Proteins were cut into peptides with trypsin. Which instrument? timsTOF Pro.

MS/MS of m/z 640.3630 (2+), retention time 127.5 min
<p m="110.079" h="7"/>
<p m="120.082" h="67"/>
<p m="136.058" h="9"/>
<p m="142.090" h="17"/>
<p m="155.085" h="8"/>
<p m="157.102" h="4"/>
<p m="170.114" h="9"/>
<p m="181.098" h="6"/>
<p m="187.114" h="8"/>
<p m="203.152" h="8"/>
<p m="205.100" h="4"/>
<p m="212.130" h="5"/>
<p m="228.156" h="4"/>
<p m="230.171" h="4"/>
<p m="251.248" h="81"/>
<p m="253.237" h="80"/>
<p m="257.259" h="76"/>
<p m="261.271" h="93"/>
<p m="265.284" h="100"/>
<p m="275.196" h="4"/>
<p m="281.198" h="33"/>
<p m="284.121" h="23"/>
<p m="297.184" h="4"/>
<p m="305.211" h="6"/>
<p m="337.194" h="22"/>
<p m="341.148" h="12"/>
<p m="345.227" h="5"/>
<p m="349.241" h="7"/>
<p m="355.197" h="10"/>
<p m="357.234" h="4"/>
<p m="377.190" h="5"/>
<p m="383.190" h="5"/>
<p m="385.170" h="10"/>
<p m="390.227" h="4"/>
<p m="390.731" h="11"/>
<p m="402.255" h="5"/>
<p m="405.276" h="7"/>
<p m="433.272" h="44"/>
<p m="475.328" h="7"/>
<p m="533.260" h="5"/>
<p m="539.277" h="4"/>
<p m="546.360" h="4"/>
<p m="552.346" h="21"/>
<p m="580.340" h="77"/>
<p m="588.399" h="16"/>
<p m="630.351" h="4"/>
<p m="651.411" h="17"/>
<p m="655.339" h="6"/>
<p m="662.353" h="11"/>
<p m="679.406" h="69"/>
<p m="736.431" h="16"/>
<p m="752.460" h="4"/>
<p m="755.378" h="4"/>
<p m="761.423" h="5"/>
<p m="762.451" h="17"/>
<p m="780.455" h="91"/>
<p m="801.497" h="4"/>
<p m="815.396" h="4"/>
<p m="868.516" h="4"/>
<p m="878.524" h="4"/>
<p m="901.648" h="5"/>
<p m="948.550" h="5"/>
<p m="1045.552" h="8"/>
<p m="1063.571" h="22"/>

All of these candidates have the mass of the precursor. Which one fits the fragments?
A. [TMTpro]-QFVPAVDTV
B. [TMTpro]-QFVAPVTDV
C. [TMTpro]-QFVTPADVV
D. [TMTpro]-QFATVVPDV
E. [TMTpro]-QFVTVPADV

Result: C, [TMTpro]-QFVTPADVV. For the b and y ions, the match counts are 3 for A, 3 for B, 6 for C, 2 for D and 4 for E.

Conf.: 0.98
Assigned peaks: b4 780.46, b2 580.34, b3 679.41, imm. F 120.08, b1 433.27, internal-PAD 284.12, b7 1063.57, a2 552.35, a3 651.41, b4-H2O 762.45, internal-TPAD 385.17, b7-H2O 1045.55, a1 405.28, whole tag 305.21, internal-PADV 383.19, b6 948.55, a4 752.46